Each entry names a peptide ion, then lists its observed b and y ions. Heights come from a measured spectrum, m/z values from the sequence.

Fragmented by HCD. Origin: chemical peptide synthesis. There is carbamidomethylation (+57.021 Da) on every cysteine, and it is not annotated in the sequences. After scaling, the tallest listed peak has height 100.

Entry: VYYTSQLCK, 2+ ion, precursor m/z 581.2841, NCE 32
147.113 7 y1
263.139 34 b2
307.143 29 y2
420.228 18 y3
426.202 3 b3
450.218 2 y7²⁺
548.286 7 y4
635.318 26 y5
736.366 62 y6
899.429 100 y7
1062.492 22 y8

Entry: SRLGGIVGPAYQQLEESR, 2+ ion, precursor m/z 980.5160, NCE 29
175.119 43 y1
244.140 12 b2
262.151 100 y2
391.194 38 y3
520.236 10 y4
584.352 16 b6
633.320 9 y5
664.359 9 b13²⁺
683.420 35 b7
740.441 11 b8
761.379 8 y6
1071.595 10 b11
1199.653 8 b12
1220.591 29 y10
1277.612 74 y11
1327.712 15 b13
1376.680 29 y12
1440.796 8 b14
1569.838 19 b15
1603.807 11 y15
1698.881 35 b16
1716.891 10 y16
1785.913 12 b17

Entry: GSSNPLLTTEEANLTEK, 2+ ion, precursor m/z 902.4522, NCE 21
145.061 3 b2
147.113 6 y1
346.136 14 b4
377.203 11 y3
556.273 21 b6
604.330 8 y5
669.357 43 b7
675.367 7 y6
729.888 59 y13²⁺
770.404 15 b8
786.909 7 y14²⁺
804.410 10 y7
871.452 6 b9
933.452 20 y8
1034.500 39 y9
1135.548 100 y10
1248.632 31 y11
1361.716 6 y12
1458.769 34 y13

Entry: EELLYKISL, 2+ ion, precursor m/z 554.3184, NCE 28
132.102 23 y1
219.134 34 y2
259.092 48 b2
332.218 5 y3
368.734 5 y6²⁺
372.177 23 b3
425.276 3 y7²⁺
460.313 34 y4
485.261 4 b4
623.376 100 y5
648.324 4 b5
736.460 46 y6
849.544 30 y7
889.503 7 b7
976.535 5 b8
978.587 3 y8

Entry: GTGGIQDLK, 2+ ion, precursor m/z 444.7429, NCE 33
147.113 35 y1
159.076 38 b2
216.098 4 b3
260.197 57 y2
273.119 7 b4
308.687 4 y5²⁺
337.198 1 y6²⁺
365.708 1 y7²⁺
375.224 30 y3
386.203 1 b5
416.232 2 y8²⁺
503.282 53 y4
616.366 15 y5
673.388 25 y6
730.409 100 y7

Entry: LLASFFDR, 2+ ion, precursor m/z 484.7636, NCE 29
175.119 6 y1
227.175 27 b2
298.213 3 b3
437.214 5 y3
584.283 9 y4
671.315 25 y5
742.352 100 y6
855.436 13 y7

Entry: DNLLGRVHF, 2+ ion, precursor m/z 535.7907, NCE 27
166.086 17 y1
230.077 100 b2
303.145 25 y2
343.161 56 b3
364.714 8 y6²⁺
402.214 4 y3
421.256 37 y7²⁺
453.251 75 b8²⁺
456.245 6 b4
478.277 26 y8²⁺
558.315 5 y4
615.336 93 y5
669.368 10 b6
728.420 91 y6
768.436 32 b7
841.504 25 y7
905.495 8 b8

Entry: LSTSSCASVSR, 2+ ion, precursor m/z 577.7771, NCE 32
175.119 7 y1
201.123 28 b2
262.151 17 y2
340.163 8 y6²⁺
361.219 11 y3
383.679 8 y7²⁺
427.195 5 y8²⁺
448.251 40 y4
477.719 8 y9²⁺
519.289 55 y5
679.319 64 y6
766.351 100 y7
853.383 100 y8
954.431 86 y9
1041.463 61 y10